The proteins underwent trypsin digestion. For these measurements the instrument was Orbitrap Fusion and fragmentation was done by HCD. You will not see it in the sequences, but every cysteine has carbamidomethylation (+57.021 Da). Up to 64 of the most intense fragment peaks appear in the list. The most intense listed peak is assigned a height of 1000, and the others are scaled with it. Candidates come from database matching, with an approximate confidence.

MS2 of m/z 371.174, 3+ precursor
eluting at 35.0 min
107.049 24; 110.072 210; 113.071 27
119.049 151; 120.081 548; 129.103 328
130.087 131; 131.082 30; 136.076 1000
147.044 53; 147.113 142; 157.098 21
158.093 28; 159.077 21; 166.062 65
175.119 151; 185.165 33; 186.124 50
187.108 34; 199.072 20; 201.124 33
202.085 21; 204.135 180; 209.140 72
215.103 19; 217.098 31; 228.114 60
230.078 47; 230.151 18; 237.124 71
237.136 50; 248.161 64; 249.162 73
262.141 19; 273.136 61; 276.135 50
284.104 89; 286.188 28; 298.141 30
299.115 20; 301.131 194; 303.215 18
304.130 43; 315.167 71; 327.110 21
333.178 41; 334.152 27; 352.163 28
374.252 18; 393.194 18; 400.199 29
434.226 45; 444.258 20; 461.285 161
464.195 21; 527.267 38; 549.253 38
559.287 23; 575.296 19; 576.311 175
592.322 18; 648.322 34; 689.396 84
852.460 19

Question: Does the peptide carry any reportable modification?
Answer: No, none to report.

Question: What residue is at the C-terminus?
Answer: Lysine (K).

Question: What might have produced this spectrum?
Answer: YYHVDTEGK (99%)

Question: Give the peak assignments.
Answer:
* 110.072 = imm(H)
* 129.103 = y1-18
* 130.087 = y1-17
* 136.076 = imm(Y)
* 147.113 = y1
* 186.124 = y2-18
* 187.108 = y2-17
* 204.135 = y2
* 315.167 = y3-18
* 333.178 = y3
* 352.163 = internal HVD
* 393.194 = y7(2+)
* 400.199 = internal YHV
* 434.226 = y4
* 464.195 = b3
* 549.253 = y5
* 648.322 = y6

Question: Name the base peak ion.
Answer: The peak at m/z 136.076 is the ion imm(Y), which here means the immonium ion of tyrosine.

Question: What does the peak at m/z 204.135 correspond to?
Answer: For m/z 204.135, the assignment is y2: the last 2 residues (GK), charge 1+.

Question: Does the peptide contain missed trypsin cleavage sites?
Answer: Count: 0.

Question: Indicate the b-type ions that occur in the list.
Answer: b3.